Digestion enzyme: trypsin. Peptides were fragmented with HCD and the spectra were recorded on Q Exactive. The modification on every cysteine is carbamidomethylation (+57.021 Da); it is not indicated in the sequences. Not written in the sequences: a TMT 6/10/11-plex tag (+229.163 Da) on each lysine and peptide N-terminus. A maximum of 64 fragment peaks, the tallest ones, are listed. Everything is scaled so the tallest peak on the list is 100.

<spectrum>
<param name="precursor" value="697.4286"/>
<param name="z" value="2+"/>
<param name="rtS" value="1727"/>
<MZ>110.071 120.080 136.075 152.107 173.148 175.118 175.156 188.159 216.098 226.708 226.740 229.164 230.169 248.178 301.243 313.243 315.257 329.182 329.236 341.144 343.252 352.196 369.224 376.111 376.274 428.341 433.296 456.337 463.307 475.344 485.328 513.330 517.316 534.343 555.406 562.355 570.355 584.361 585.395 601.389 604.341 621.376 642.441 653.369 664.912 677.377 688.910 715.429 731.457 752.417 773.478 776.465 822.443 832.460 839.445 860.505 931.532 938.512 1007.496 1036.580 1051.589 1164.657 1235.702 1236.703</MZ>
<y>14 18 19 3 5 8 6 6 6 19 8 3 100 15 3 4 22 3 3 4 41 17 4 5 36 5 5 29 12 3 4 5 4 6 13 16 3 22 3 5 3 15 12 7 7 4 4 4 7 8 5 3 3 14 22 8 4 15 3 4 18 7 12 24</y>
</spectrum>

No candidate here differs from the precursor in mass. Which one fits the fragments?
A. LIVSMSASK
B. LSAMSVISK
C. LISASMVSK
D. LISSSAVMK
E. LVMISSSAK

The answer is A, LIVSMSASK. Ion types: b and y; matched: 15 for A, 5 for B, 9 for C, 5 for D and 7 for E.

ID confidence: confident, 99%
Fragment ions: intact tag at 230.169; b1 at 343.252; y1 at 376.274; b2 at 456.337; y6 at 839.445; a1 at 315.257; y8 at 1051.589; y7 at 938.512; y4 at 621.376; b3 at 555.406; b4 at 642.441; y2 at 463.307; y5 at 752.417; b6 at 860.505; y3 at 534.343; a2 at 428.341; b5 at 773.478; precursor-NH3++ at 688.910; b7 at 931.532; y3-NH3 at 517.316; y4-NH3 at 604.341